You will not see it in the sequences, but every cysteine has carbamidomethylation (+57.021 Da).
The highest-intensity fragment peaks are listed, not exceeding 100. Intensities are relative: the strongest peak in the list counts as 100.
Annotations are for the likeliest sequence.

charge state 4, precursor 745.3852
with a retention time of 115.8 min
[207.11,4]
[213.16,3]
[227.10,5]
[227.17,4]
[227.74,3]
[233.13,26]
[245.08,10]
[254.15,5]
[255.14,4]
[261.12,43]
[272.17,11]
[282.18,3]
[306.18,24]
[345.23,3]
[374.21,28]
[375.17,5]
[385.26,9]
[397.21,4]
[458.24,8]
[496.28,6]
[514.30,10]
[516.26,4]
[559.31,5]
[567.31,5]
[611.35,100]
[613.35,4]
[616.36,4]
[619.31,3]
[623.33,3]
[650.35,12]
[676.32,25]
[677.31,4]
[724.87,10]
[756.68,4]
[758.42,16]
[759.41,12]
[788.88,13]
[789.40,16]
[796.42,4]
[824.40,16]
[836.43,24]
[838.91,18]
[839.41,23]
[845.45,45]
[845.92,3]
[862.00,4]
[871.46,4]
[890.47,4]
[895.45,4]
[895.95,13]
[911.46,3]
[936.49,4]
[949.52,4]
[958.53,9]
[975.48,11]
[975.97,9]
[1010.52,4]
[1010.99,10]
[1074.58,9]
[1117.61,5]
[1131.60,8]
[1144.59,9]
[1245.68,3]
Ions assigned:
272.17,y2 +PR
385.26,y3 +L
514.30,y4 +E
611.35,y5 +P
306.18,y5²⁺
758.42,y6 +F
845.45,y7 +S
958.53,y8 +L
261.12,b2 +PY
374.21,b3 +L
796.42,b7
759.41,b14²⁺
975.48,b18²⁺
1010.99,b19²⁺ +A
255.14,y2-NH3
936.49,b9-H2O
233.13,a2
227.10,int PE
245.08,int DE
Peptide call: PYLPPDITGIEHAITSDEALSFPELPR
Estimated confidence: fairly confident, 90%
Runners-up: -
Molecular formula: C136H208N32O43 | Share of listed intensity explained: 54% | Bonds covered: 12 of 26 | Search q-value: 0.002 | Protein: Glutathione reductase (gor, Q1D9Y5) | Location: 143-169 | Organism: Myxococcus xanthus | Observed mass: 2977.512 Da | Stretches of unproven order: P1-Y2, P4-I7, T8-I14, T15-E18, P26-R27

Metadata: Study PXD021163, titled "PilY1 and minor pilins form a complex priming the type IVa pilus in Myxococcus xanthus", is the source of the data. Biological source: Myxococcus xanthus DK 1622. Sample details: strain: DK1622 derivative. Proteins were cut into peptides with trypsin. Measurements were performed with Q Exactive as the instrument.